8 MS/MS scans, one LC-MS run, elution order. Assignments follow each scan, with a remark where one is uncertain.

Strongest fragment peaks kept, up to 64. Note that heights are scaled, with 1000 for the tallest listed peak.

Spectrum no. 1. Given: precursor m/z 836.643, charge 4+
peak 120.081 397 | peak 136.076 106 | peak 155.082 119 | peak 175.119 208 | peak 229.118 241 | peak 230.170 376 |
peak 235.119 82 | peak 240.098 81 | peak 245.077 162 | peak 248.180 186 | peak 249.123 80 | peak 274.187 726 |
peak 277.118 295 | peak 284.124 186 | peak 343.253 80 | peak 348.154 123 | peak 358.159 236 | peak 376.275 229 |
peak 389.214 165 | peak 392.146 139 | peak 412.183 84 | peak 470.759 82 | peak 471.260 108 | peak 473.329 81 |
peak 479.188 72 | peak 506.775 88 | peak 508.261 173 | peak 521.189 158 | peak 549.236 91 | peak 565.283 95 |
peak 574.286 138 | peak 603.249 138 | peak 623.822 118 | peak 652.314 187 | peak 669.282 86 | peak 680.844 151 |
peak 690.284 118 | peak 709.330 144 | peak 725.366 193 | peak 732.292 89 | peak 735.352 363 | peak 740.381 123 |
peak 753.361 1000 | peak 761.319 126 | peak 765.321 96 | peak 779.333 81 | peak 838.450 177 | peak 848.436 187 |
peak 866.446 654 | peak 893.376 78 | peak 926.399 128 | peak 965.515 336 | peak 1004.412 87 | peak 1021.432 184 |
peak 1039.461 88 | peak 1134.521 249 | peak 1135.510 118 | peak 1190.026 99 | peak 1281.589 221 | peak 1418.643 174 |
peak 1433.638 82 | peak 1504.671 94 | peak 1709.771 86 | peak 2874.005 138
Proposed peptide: (tmt)-YDGSTIVPGEQGAEYQHFIQQC(cam)TDDVR selected as M+1 (confidence 0.80) or (tmt)-YDGSTIVPGEQ(deam)GAEYQHFIQQC(cam)TDDVR (confidence 0.10)
From protein: Coactosin-like protein (COTL1, Q14019)
Fragment assignments under the best match: 120.081 is imm. F | 136.076 is imm. Y | 155.082 is internal PG | 175.119 is y1 | 230.170 is tag ion | 274.187 is y2 | 284.124 is internal PGE | 389.214 is y3 | 412.183 is internal PGEQ | 508.261 is b2 | 565.283 is b3 | 652.314 is b4 | 725.366 is a5 | 735.352 is b5-H2O | 753.361 is b5 | 765.321 is y6 | 838.450 is a6 | 848.436 is b6-H2O | 866.446 is b6 | 893.376 is y7 | 965.515 is b7 | 1004.412 is y8-NH3 | 1021.432 is y8 | 1039.461 is y17-NH3 2+ | 1134.521 is y9 | 1281.589 is y10 | 1418.643 is y11 | 1709.771 is y13

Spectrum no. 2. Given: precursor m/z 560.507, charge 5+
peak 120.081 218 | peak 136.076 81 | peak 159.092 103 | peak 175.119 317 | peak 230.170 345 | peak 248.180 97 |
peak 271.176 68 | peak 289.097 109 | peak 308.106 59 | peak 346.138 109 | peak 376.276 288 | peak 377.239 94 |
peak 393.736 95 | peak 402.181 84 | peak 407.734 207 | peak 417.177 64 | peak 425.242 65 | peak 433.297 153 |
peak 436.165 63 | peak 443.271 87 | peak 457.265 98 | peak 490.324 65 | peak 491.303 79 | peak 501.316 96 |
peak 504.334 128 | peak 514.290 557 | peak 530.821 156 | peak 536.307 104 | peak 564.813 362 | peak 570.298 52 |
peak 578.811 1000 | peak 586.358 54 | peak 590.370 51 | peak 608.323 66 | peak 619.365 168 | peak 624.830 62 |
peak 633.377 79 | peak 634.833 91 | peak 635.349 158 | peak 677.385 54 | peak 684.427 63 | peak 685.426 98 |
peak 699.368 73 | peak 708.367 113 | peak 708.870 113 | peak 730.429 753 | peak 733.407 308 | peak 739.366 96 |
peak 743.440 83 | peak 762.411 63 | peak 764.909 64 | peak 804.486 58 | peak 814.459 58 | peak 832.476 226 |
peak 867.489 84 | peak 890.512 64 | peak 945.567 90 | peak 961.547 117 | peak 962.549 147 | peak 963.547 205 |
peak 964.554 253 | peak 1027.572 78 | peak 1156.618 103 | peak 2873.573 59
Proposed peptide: (tmt)-RIEGEVNEILFC(cam)QLHPEQK(tmt) selected as M+1 (confidence 0.99)
Chemical formula: C118[13C]8H203N31[15N]2O36S
Calculated mass: 2796.4998 Da
From protein: eEF1A lysine and N-terminal methyltransferase (METTL13, Q8N6R0)
Stretches of unproven order: R1-E5, C12-L14
Fragment assignments: 120.081 is imm. F | 230.170 is tag ion | 289.097 is internal C(cam)Q | 308.106 is internal FC(cam) | 376.276 is y1 | 402.181 is internal C(cam)QL | 407.734 is b5 2+ | 425.242 is y5-H2O 2+ | 436.165 is internal FC(cam)Q | 457.265 is b6 2+ | 504.334 is y2 | 514.290 is b7 2+ | 570.298 is b8-NH3 2+ | 578.811 is b8 2+ | 633.377 is y3 | 634.833 is y8 2+ | 635.349 is b9 2+ | 699.368 is y9-H2O 2+ | 708.367 is y9 2+ | 708.870 is y9 2+ isotope | 730.429 is y4 | 764.909 is y10 2+ | 814.459 is b5 | 867.489 is y5 | 963.547 is y6-NH3 | 964.554 is y6-NH3 isotope | 1027.572 is b7 | 1156.618 is b8

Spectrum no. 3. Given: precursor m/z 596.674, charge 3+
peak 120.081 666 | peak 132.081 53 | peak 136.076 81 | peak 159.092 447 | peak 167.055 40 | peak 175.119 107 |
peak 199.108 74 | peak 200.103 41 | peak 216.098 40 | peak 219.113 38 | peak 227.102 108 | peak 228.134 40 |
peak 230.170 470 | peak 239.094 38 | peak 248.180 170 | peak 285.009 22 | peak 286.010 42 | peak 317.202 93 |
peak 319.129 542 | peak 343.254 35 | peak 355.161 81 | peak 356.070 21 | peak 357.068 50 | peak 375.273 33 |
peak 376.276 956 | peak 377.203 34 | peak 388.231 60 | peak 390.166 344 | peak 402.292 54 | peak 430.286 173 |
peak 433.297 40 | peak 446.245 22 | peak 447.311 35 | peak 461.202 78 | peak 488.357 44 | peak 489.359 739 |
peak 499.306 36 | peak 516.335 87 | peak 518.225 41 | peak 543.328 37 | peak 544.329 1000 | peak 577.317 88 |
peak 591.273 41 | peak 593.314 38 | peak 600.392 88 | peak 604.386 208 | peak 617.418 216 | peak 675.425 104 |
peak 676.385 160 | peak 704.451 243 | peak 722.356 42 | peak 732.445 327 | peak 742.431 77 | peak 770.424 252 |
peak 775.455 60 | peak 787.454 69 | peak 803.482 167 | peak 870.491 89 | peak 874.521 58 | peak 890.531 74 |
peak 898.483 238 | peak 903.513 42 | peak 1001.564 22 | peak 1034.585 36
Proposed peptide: (tmt)-SLNPEQWSQLK(tmt) (confidence 0.99)
Chemical formula: C75[13C]8H132N18[15N]2O23
Calculated mass: 1786.9983 Da
From protein: Activated RNA polymerase II transcriptional coactivator p15 (SUB1, P53999)
Cleavage: one end was not made by the enzyme
Stretches of unproven order: P4-E5
Fragment assignments: 159.092 is imm. W | 199.108 is internal PE-CO | 216.098 is internal SQ | 227.102 is internal PE | 228.134 is internal LN | 230.170 is tag ion | 317.202 is b1 | 355.161 is internal PEQ | 376.276 is y1 | 402.292 is a2 | 430.286 is b2 | 489.359 is y2 | 516.335 is a3 | 544.329 is b3 | 600.392 is y3-NH3 | 617.418 is y3 | 704.451 is y4 | 742.431 is a5 | 770.424 is b5 | 870.491 is a6 | 890.531 is y5 | 898.483 is b6 | 1001.564 is y6-NH3

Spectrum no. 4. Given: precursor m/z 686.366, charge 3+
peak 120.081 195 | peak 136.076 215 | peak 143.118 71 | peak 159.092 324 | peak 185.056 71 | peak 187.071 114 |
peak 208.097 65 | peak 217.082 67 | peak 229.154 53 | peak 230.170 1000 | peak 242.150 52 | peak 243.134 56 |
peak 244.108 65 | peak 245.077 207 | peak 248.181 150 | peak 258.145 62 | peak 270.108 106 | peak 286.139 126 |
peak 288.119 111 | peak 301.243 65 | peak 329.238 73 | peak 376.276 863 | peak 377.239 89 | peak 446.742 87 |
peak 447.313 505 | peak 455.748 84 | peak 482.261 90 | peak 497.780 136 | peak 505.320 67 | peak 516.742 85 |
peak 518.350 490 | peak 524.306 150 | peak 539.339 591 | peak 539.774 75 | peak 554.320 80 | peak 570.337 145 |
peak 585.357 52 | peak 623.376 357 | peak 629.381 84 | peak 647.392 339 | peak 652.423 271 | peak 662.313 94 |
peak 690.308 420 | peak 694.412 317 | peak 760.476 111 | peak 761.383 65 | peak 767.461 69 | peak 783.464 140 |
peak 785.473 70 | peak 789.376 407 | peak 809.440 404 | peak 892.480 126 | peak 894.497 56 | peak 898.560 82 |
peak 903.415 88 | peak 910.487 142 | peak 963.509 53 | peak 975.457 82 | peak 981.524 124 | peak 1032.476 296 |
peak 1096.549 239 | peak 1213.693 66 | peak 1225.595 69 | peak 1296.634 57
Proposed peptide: (tmt)-NC(cam)GEVWGLQMIYK(tmt) selected as M+1 (confidence 0.99)
Chemical formula: C87[13C]8H148N20[15N]2O24S2
Calculated mass: 2055.0687 Da
From protein: ATP-dependent RNA helicase DHX58 (DHX58, Q96C10)
Stretches of unproven order: N1-E4, L8-Q9
Fragment assignments: 136.076 is imm. Y | 159.092 is imm. W | 230.170 is tag ion | 286.139 is internal GEV | 376.276 is y1 | 539.339 is y2 | 652.423 is y3 | 662.313 is a4 | 690.308 is b4 | 761.383 is a5 | 783.464 is y4 | 789.376 is b5 | 894.497 is y5-NH3 | 975.457 is b6 | 1032.476 is b7

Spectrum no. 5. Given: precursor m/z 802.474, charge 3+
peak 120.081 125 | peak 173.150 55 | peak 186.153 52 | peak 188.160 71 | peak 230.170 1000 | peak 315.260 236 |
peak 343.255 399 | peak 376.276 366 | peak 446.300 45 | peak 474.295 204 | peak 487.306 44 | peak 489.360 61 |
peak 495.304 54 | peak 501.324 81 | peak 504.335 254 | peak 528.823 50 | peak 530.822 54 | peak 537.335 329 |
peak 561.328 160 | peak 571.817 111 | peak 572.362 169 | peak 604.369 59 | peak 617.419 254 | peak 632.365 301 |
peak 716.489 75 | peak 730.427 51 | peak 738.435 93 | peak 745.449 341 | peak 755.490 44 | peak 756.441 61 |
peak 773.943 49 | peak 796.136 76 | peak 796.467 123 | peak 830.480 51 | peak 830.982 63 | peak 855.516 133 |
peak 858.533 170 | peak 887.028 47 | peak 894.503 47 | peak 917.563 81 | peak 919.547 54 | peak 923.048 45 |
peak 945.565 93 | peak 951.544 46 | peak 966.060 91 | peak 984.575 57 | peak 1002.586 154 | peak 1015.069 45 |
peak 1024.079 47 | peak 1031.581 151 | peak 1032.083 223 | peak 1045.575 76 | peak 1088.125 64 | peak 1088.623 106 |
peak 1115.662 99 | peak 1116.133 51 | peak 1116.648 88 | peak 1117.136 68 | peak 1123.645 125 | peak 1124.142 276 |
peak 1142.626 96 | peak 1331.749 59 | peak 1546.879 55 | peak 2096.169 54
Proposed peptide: (tmt)-LMSALLSGLTDRNSVIQK(tmt) selected as M+1 (confidence 0.99)
Chemical formula: C99[13C]8H188N26[15N]2O31S
Calculated mass: 2403.3925 Da
From protein: Proteasome adapter and scaffold protein ECM29 (ECPAS, Q5VYK3)
Stretches of unproven order: T10-D11, N13-S14
Fragment assignments: 230.170 is tag ion | 315.260 is a1 | 343.255 is b1 | 376.276 is y1 | 446.300 is a2 | 474.295 is b2 | 487.306 is y2-NH3 | 504.335 is y2 | 528.823 is y7-NH3 2+ | 537.335 is y7 2+ | 561.328 is b3 | 604.369 is a4 | 617.419 is y3 | 632.365 is b4 | 716.489 is y4 | 730.427 is y11 2+ | 745.449 is b5 | 773.943 is y12 2+ | 796.136 is precursor-H2O 3+ | 796.467 is precursor-NH3 3+ | 830.480 is y13 2+ | 830.982 is y13 2+ isotope | 858.533 is b6 | 887.028 is y14 2+ | 894.503 is b15 2+ | 917.563 is y6 | 945.565 is b7 | 966.060 is y16 2+ | 984.575 is b8-H2O | 1002.586 is b8 | 1015.069 is b17 2+ | 1031.581 is y17 2+ | 1032.083 is y17 2+ isotope | 1115.662 is b9 | 1331.749 is b11 | 1546.879 is y12

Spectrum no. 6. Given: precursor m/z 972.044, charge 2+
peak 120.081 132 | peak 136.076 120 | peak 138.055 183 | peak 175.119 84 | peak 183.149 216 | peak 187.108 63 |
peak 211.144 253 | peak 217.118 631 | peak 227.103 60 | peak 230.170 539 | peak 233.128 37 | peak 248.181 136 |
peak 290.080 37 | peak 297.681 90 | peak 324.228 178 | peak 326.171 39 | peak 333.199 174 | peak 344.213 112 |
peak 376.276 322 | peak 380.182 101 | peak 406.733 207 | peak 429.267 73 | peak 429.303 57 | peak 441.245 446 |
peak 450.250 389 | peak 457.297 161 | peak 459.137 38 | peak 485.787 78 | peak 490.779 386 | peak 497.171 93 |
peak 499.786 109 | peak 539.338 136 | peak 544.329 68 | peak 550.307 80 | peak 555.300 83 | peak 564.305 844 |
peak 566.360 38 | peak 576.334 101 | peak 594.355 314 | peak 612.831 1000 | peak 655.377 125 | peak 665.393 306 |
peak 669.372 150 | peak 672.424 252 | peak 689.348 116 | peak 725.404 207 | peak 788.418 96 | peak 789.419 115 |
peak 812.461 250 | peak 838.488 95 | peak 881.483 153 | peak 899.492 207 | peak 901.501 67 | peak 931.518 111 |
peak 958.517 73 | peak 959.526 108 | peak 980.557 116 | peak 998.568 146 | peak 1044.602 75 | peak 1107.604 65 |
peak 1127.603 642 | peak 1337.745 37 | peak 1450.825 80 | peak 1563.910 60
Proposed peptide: (tmt)-NLHAFSVEPLLIYPT (confidence 0.99)
Chemical formula: C90[13C]4H144N19[15N]O24
Calculated mass: 1942.0767 Da
From protein: Procollagen galactosyltransferase 1 (COLGALT1, Q8NBJ5)
Cleavage: one end was not made by the enzyme
Stretches of unproven order: P14-T15
Fragment assignments: 120.081 is imm. F | 136.076 is imm. Y | 183.149 is internal PL-CO | 187.108 is internal SV | 211.144 is internal PL | 217.118 is y2 | 227.103 is internal EP | 230.170 is tag ion | 324.228 is internal PLL | 326.171 is internal VEP | 344.213 is b1 | 380.182 is y3 | 429.303 is a2 | 457.297 is b2 | 490.779 is b7-H2O 2+ | 499.786 is b7 2+ | 555.300 is b8-H2O 2+ | 564.305 is b8 2+ | 566.360 is a3 | 594.355 is b3 | 612.831 is b9 2+ | 665.393 is b4 | 669.372 is b10 2+ | 812.461 is b5 | 881.483 is b6-H2O | 899.492 is b6 | 980.557 is b7-H2O | 998.568 is b7 | 1044.602 is y9 | 1127.603 is b8 | 1337.745 is b10 | 1450.825 is b11 | 1563.910 is b12

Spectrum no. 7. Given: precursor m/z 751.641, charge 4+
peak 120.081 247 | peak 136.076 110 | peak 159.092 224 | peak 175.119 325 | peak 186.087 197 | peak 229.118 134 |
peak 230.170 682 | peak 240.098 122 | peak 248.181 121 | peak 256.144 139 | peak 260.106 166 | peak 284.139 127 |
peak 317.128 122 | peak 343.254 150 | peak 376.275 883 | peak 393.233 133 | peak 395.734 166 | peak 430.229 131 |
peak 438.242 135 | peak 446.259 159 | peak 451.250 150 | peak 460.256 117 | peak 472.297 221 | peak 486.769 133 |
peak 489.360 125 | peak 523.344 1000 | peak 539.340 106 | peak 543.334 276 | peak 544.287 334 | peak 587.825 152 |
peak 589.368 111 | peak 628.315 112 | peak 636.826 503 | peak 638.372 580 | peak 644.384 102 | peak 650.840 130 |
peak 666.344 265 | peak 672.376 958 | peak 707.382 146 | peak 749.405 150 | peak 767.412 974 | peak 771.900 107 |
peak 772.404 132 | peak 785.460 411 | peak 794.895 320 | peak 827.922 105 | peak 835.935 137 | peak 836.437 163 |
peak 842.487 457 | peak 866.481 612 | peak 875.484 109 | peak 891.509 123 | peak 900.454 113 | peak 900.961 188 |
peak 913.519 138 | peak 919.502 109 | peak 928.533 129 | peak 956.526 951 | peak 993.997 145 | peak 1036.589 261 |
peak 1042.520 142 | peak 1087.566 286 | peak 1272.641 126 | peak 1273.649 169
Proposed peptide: (tmt)-RLMGMTPWEQELAQLEAWVGRDR selected as M+2 (confidence 0.90)
Chemical formula: C129[13C]4H210N37[15N]O37S2
Calculated mass: 3000.5265 Da
From protein: Rho guanine nucleotide exchange factor 1 (ARHGEF1, Q92888)
Stretches of unproven order: R1-T6, P7-W8, A13-E16, A17-D22
Fragment assignments: 159.092 is imm. W | 175.119 is y1 | 230.170 is tag ion | 430.229 is y7 2+ | 451.250 is b6-H2O 2+ | 460.256 is b6 2+ | 650.840 is y11 2+ | 666.344 is b9 2+ | 707.382 is y12 2+ | 771.900 is y13 2+ | 772.404 is y13 2+ isotope | 794.895 is b11 2+ | 835.935 is y14 2+ | 836.437 is y14 2+ isotope | 891.509 is a6 | 900.454 is y15 2+ | 900.961 is y15 2+ isotope | 919.502 is b6

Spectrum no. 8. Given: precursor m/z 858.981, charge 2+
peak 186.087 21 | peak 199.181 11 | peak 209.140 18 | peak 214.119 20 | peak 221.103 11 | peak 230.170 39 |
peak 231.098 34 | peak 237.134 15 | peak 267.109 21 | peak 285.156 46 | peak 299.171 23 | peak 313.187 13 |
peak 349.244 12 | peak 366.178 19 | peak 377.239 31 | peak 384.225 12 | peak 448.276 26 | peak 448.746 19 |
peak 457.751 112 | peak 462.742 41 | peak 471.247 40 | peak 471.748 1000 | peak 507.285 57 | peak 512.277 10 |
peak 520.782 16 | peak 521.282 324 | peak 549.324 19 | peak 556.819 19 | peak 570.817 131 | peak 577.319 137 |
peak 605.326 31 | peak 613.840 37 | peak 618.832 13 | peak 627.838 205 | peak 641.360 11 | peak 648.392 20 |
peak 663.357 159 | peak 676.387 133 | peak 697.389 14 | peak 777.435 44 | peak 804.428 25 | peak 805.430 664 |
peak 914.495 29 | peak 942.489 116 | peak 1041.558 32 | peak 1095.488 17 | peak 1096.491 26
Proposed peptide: (tmt)-FAEVEHVVNAILF (confidence 0.99)
Chemical formula: C79[13C]4H126N17[15N]O21
Calculated mass: 1715.9449 Da
From protein: L-xylulose reductase (DCXR, Q7Z4W1)
Cleavage: one end was not made by the enzyme
Stretches of unproven order: I11-F13
Fragment assignments: 186.087 is internal NA | 209.140 is internal HV-CO | 214.119 is internal VN | 230.170 is tag ion | 237.134 is internal HV | 267.109 is internal EH | 285.156 is internal VNA | 299.171 is internal NAI | 313.187 is internal VVN | 349.244 is a1 | 366.178 is internal VEH | 377.239 is b1 | 384.225 is internal VVNA | 448.276 is b2 | 462.742 is b6-H2O 2+ | 471.748 is b6 2+ | 512.277 is b7-H2O 2+ | 521.282 is b7 2+ | 549.324 is a3 | 570.817 is b8 2+ | 577.319 is b3 | 618.832 is b9-H2O 2+ | 627.838 is b9 2+ | 648.392 is a4 | 663.357 is b10 2+ | 676.387 is b4 | 777.435 is a5 | 805.430 is b5 | 914.495 is a6 | 942.489 is b6 | 1041.558 is b7

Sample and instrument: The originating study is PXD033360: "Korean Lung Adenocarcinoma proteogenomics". The sample comes from Homo sapiens. Recorded for this sample: material: lung tissue; clinical group: never-smoker lung adenocarcinoma without EGFR or ALK alteration; extract: tryptic peptides, high-pH reversed-phase fraction, global proteome; fraction: 10. Enzyme: trypsin. How were the spectra acquired? On Q Exactive, using HCD.